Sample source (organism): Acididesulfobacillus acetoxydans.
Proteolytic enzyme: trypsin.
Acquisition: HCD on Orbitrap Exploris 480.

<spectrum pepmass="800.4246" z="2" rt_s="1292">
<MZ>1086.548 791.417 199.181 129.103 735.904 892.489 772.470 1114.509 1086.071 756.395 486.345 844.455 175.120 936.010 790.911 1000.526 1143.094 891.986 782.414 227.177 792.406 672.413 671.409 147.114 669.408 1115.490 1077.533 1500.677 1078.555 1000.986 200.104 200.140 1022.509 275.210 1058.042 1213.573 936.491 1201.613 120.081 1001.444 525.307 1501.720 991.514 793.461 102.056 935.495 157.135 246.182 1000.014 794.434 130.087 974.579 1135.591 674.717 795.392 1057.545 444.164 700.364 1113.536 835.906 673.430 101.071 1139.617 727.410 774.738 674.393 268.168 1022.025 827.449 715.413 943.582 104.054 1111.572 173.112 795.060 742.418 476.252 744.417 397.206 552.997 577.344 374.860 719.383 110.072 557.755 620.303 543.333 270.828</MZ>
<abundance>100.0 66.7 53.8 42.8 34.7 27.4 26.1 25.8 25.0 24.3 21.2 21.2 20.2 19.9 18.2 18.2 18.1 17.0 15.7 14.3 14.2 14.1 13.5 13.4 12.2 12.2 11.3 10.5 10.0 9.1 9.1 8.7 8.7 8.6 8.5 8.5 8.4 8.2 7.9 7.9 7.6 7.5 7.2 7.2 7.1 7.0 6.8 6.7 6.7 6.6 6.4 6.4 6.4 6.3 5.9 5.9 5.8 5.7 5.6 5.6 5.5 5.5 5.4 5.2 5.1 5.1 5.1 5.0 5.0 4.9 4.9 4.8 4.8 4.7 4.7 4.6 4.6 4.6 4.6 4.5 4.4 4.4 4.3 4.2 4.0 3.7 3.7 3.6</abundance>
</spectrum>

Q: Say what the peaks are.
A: 175.120 (y1 +R), 486.345 (y4 +VVI), 715.413 (y6 +ND), 844.455 (y7 +E), 1201.613 (y10 +ELD), 735.904 (y12^2 +LR), 756.395 (b6), 1114.509 (b9 +END), 557.755 (b9^2), 1213.573 (b10 +V), 102.056 (a1), 791.417 (parent-H2O^2)

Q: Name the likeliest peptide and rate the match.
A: ELRELDENDVVIR (99%)

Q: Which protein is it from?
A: Isoprenyl transferase (DEACI_1765, A0A8S0X6I5), residues 101 to 113.

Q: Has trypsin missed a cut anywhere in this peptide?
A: No cut occurred after R3, so the count is 1.